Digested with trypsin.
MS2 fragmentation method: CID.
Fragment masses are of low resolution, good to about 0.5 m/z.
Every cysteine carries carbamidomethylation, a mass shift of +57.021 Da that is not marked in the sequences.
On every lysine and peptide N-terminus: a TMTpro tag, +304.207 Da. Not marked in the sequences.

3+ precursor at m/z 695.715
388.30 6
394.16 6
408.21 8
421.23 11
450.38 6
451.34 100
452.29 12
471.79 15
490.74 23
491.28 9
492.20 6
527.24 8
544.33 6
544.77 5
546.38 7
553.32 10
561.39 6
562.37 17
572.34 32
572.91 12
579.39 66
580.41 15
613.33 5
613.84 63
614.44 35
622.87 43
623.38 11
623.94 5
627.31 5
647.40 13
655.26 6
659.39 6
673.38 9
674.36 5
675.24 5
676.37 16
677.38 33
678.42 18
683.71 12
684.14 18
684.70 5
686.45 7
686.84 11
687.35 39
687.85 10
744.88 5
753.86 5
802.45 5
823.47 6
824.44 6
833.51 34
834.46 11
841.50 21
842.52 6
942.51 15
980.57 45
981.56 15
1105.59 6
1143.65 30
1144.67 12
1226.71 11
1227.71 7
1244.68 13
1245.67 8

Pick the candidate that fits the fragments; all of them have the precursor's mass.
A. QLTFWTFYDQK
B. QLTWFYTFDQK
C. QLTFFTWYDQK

B fits best.

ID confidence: firm
Assignments: y1 at 451.34 | y2 at 579.39 | y4 at 841.50 | y4(2+) at 421.23 | y5 at 942.51 | y5(2+) at 471.79 | y6 at 1105.59 | y6(2+) at 553.32 | y7(2+) at 627.31 | b2 at 546.38 | b3 at 647.40 | b4 at 833.51 | b5 at 980.57 | b5(2+) at 490.74 | b6 at 1143.65 | b6(2+) at 572.34 | b7 at 1244.68 | b7(2+) at 622.87 | b9(2+) at 753.86 | y2-H2O at 561.39 | y2-NH3 at 562.37 | y3-H2O at 676.37 | y3-NH3 at 677.38 | y4-H2O at 823.47 | y6-H2O(2+) at 544.33 | b7-H2O at 1226.71 | b7-H2O(2+) at 613.84 | b8-H2O(2+) at 687.35 | b9-H2O(2+) at 744.88 | y1 iso1 at 452.29 | y2 iso1 at 580.41 | y3-NH3 iso1 at 678.42 | b4 iso1 at 834.46 | y4 iso1 at 842.52 | b5 iso1 at 981.56 | b6 iso1 at 1144.67 | b7-H2O iso1 at 1227.71 | b7 iso1 at 1245.67